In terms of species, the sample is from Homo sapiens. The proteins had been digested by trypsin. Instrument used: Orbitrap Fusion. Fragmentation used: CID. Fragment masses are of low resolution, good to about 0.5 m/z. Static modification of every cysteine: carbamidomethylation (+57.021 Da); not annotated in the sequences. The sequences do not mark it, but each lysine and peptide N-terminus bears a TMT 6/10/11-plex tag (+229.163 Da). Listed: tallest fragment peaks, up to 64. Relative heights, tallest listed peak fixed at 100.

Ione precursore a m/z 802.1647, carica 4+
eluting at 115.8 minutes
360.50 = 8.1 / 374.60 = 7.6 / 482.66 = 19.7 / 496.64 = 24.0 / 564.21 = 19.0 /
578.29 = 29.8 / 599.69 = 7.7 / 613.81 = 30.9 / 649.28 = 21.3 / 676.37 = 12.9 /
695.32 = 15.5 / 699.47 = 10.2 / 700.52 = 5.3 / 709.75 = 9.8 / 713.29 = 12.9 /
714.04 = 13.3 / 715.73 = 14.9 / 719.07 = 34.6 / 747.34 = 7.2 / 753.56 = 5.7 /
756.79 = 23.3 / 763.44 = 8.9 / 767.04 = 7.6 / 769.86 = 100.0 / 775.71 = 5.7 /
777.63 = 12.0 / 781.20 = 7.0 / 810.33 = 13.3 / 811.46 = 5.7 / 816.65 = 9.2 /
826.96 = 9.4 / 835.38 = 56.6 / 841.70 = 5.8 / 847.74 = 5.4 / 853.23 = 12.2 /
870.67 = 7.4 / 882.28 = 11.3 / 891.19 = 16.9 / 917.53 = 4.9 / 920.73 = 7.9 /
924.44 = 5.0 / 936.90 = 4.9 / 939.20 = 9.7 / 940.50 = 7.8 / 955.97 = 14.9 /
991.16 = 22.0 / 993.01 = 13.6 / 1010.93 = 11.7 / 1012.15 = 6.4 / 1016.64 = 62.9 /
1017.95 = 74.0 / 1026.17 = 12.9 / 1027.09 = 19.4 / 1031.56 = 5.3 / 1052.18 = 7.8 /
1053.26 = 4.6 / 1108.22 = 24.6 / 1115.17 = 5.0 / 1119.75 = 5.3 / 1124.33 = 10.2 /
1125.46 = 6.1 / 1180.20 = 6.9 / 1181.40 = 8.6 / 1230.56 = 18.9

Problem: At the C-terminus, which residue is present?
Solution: Arginine (R).

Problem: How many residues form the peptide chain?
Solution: The peptide is 22 residues long.

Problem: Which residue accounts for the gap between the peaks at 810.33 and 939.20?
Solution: Observed 128.87, residue mass 129.04, matched to glutamate (E).

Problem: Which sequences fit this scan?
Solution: KCPFYAAEQDKGALEGSSCPFR - very high, 99%

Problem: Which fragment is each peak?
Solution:
810.33 → y(7)+
939.20 → y(8)+
769.86 → y(12)++
826.96 → y(13)++
891.19 → y(14)++
991.16 → y(16)++
1108.22 → y(18)++
1181.40 → y(19)++
1230.56 → y(20)++
747.34 → b(2)+
496.64 → b(4)++
613.81 → b(6)++
777.63 → b(9)++
835.38 → b(10)++
676.37 → b(11)+++
695.32 → b(12)+++
719.07 → b(13)+++
756.79 → b(14)+++
816.65 → a(3)+
649.28 → y(5)-NH3+ or b(7)++
811.46 → y(7)+ isotope

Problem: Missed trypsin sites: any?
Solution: Yes, 2; the enzyme did not cut after K1 and K11.

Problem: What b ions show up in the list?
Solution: b2, b4, b6, b9, b10, b11, b12, b13 and b14.

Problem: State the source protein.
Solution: Heme oxygenase 2 (HMOX2, P30519), residues 264 to 285.

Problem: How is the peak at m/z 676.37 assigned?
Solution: m/z: 676.37 | Ion: b(11)+++ | Description: the first 11 residues (KCPFYAAEQDK), charge 3+